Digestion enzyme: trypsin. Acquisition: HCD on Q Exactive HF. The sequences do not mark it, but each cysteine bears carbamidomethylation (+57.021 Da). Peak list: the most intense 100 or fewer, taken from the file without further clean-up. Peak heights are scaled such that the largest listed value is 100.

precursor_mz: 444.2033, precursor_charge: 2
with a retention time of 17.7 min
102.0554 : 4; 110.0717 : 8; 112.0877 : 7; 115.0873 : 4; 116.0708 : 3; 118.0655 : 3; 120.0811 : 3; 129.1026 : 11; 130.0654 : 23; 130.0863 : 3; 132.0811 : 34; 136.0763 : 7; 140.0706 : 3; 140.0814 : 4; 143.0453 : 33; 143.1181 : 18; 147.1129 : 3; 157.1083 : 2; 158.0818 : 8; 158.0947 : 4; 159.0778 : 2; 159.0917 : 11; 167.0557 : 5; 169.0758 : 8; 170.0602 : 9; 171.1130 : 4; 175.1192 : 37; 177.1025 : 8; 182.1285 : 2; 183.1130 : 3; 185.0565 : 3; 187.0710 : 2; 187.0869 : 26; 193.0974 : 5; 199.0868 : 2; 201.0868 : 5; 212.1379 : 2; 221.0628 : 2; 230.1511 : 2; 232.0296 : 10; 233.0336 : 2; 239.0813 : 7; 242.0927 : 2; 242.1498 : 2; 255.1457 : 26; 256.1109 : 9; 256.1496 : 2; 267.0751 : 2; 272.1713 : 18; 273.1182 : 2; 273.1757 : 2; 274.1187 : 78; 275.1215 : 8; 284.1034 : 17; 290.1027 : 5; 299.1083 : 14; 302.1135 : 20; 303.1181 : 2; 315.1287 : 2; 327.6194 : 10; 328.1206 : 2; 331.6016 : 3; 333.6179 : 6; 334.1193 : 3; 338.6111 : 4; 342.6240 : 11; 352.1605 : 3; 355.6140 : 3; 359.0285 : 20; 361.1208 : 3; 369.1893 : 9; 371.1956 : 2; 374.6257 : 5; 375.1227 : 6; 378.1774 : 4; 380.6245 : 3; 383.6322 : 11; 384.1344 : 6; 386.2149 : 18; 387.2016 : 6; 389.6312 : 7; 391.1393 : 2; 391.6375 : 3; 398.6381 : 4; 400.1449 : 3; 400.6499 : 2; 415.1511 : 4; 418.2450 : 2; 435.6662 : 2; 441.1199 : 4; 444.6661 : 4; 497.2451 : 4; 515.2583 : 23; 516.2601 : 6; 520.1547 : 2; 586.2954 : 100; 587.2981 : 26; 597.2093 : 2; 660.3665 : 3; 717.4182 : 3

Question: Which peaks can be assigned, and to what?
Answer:
y5 586.2954
a2 274.1187
y1 175.1192
y5 iso1 587.2981
y2-NH3 255.1457
y4 515.2583
b2 302.1135
y2 272.1713
y3 386.2149
b2-H2O 284.1034
W immonium 159.0917
y3-NH3 369.1893
a2 iso1 275.1215
R-NH3 immonium 112.0877
y4 iso1 516.2601
int AE 201.0868
y4-H2O 497.2451
E immonium 102.0554
y6-NH3++ 378.1774
y1-NH3 158.0947
int AEN 315.1287
y2-NH3 iso1 256.1496
y2 iso1 273.1757
y1-H2O 157.1083
b2 iso1 303.1181

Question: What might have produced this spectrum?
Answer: DWAENPR [near certain, 99%]